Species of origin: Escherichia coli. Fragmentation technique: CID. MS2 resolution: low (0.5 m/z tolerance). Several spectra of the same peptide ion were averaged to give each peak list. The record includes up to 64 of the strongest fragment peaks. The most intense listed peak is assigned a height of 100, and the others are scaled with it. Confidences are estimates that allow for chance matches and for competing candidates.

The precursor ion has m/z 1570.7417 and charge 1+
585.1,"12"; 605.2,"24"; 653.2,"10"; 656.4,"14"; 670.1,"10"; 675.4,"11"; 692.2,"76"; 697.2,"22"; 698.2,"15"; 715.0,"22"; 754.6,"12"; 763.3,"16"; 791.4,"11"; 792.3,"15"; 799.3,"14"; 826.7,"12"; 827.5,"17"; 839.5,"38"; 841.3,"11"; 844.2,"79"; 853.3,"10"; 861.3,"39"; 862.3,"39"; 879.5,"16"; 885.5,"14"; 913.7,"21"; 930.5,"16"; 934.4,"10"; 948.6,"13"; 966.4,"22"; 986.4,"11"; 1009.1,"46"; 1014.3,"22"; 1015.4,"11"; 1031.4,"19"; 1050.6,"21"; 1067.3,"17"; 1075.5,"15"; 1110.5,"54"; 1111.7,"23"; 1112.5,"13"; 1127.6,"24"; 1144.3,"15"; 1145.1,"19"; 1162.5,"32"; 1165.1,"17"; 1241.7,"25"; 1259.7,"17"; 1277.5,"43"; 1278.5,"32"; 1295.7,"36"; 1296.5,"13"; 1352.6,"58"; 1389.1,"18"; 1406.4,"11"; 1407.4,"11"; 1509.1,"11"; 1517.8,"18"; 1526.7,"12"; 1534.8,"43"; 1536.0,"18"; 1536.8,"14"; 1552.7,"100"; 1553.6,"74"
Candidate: SNQMTGLFSTIDEK - 99%
Calculated monoisotopic mass: 1569.7345 Da; Intensity explained: 45%; Protein's organism: Escherichia coli
Peaks accounted for: 605.2 [y5] | 692.2 [y6] | 839.5 [y7] | 1110.5 [y10] | 1241.7 [y11] | 879.5 [b8] | 966.4 [b9] | 1067.3 [b10] | 1295.7 [b12] | 934.4 [y8-H2O] | 1352.6 [y12-NH3] | 861.3 [b8-H2O] | 862.3 [b8-NH3] | 1162.5 [b11-H2O] | 1277.5 [b12-H2O] | 1552.7 [precursor-H2O] | 1111.7 [y10 13C] | 1278.5 [b12-H2O 13C] | 1296.5 [b12 13C]